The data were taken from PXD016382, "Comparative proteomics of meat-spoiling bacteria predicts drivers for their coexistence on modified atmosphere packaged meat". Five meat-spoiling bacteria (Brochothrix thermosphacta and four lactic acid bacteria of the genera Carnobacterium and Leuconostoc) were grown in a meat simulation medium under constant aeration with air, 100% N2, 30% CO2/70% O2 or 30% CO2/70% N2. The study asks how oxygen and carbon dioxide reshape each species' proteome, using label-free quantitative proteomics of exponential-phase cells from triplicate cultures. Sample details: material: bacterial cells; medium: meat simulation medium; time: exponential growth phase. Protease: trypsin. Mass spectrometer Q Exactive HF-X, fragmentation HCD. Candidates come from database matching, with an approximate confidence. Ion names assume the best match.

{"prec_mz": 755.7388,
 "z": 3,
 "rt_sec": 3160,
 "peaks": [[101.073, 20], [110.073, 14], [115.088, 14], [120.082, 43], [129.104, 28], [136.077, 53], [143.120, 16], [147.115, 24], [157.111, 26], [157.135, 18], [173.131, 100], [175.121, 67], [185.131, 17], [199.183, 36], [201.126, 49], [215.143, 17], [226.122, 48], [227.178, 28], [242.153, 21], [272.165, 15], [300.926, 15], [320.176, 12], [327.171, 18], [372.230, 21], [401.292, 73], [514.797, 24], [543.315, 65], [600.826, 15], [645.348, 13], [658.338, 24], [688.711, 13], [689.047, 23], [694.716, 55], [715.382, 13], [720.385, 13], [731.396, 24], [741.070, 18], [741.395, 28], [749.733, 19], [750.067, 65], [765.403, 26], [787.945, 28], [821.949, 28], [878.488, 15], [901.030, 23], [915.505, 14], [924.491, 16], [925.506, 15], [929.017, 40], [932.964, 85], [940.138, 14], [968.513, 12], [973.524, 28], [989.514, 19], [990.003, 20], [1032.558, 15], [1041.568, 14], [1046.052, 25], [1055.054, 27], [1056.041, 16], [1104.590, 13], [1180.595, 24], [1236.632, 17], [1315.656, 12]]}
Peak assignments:
ion	m/z
y1+	175.121
y3+	401.292
y9++	543.315
y10++	600.826
y17++	973.524
y18++	1055.054
b2+	320.176
b8+	968.513
b10+	1180.595
b16++	932.964
b17++	989.514
b18++	1046.052
y1-H2O+	157.111
p-H2O+++	749.733
p-NH3+++	750.067
F immonium	120.082
Y immonium	136.077
Sequence: RYPFVGFTPDREIGNDLIR (99%)
Modified residues: none
Chemical formula: C103H157N29O29
Calculated monoisotopic mass: 2264.1702 Da
Cleavages seen: 8 of 18
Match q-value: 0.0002